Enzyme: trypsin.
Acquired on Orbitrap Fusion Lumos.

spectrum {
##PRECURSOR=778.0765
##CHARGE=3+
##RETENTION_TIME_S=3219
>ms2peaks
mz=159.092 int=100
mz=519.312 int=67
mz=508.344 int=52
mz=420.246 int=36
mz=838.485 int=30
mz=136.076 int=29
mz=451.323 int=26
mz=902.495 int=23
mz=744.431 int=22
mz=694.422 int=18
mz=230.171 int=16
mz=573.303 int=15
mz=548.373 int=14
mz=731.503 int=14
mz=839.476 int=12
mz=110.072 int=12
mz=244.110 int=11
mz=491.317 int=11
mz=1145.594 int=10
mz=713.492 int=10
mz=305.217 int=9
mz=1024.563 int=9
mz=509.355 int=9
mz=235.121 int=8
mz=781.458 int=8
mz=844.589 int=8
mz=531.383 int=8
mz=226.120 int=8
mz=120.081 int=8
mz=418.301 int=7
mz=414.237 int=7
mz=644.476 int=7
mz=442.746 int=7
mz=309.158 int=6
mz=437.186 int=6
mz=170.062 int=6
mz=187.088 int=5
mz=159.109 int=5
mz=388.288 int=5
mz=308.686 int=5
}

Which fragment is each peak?
m/z 136.076: imm(Y)
m/z 159.092: imm(W)
m/z 226.120: internal PQ
m/z 244.110: internal GW
m/z 305.217: tag ion
m/z 420.246: b1
m/z 451.323: y1
m/z 491.317: a2
m/z 508.344: y2
m/z 519.312: b2
m/z 694.422: y3
m/z 744.431: b4
m/z 781.458: y4
m/z 838.485: y5
m/z 902.495: b6
m/z 1024.563: y6
m/z 1145.594: b8

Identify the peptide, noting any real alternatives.
(+304.21)-DVPQTGWGYWGSWGK(+304.21) - 0.99